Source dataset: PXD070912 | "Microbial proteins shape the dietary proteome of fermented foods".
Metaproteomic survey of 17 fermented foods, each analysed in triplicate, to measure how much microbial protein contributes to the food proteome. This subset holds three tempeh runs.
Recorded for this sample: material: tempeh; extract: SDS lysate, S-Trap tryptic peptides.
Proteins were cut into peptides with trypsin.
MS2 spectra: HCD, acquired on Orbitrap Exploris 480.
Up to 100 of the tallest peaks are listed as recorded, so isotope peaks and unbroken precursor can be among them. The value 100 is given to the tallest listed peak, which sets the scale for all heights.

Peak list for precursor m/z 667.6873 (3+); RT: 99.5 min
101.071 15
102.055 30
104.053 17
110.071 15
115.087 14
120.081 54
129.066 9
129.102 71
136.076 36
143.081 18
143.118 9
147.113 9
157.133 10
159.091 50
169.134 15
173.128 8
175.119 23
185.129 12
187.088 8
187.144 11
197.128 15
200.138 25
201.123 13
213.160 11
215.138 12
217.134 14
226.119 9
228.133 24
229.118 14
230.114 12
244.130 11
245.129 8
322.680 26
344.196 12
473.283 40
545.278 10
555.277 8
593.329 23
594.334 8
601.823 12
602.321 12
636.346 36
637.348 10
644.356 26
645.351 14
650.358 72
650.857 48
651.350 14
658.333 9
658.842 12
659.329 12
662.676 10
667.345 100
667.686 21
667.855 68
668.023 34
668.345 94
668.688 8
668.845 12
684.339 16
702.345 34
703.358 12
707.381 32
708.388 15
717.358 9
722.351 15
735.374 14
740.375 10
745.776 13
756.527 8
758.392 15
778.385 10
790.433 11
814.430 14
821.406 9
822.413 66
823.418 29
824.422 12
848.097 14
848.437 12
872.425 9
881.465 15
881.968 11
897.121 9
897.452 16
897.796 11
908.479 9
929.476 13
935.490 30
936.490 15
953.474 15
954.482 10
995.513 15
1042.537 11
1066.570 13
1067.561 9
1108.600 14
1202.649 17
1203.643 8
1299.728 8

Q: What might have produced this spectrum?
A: AATDPVFPPGIIDAYGIQR (confident)

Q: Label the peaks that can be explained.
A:
mz,ion
101.071,imm. Q
115.087,a2
120.081,imm. F
136.076,imm. Y
143.081,b2
175.119,y1
226.119,b3-H2O
244.130,b3
344.196,internal-PVF
473.283,y4
555.277,b6
593.329,internal-PPGIID
594.334,internal-PPGIID M+1
601.823,y11++
602.321,y11++ M+1
636.346,y5
637.348,y5 M+1
650.358,y12++
650.857,y12++ M+1
667.686,parent+++
668.023,parent+++ M+1
684.339,b7-H2O
702.345,b7
707.381,y6
708.388,y6 M+1
822.413,y7
823.418,y7 M+1
824.422,y7 M+2
935.490,y8
936.490,y8 M+1
953.474,b10
954.482,b10 M+1
1066.570,b11
1202.649,y11
1203.643,y11 M+1
1299.728,y12

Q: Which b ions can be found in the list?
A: b2, b3, b6, b7, b10 and b11.